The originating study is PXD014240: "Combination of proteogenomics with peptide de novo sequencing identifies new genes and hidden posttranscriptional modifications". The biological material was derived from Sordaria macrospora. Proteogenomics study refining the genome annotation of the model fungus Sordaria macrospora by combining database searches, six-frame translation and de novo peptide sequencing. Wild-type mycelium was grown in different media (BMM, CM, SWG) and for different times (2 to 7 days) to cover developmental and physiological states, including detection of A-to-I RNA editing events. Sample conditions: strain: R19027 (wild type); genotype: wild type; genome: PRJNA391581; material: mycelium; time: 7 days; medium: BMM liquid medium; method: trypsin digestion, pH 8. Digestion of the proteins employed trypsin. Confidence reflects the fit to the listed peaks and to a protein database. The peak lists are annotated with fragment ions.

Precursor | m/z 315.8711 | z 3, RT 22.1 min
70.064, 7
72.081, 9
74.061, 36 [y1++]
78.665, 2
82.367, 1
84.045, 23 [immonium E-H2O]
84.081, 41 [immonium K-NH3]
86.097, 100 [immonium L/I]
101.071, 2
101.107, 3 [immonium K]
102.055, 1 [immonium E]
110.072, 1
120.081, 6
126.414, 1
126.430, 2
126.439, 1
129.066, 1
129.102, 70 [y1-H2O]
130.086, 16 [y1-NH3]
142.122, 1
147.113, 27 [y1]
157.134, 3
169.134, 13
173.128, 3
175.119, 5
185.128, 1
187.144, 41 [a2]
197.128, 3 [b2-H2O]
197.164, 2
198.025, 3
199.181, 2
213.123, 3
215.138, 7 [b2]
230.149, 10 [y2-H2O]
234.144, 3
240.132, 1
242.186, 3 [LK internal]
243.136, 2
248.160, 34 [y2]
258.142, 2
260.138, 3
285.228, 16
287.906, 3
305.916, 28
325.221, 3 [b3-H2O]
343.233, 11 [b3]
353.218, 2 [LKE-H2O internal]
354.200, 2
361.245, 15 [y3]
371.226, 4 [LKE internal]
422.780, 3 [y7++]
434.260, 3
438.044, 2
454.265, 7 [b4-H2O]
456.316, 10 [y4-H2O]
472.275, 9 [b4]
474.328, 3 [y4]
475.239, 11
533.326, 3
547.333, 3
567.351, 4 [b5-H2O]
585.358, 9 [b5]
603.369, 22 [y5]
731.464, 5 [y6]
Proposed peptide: TLKELLTK - 0.99
PTMs: none | Precursor mass error: +0.9 ppm | Taxon: Sordaria macrospora | Residues whose order the peaks leave open: none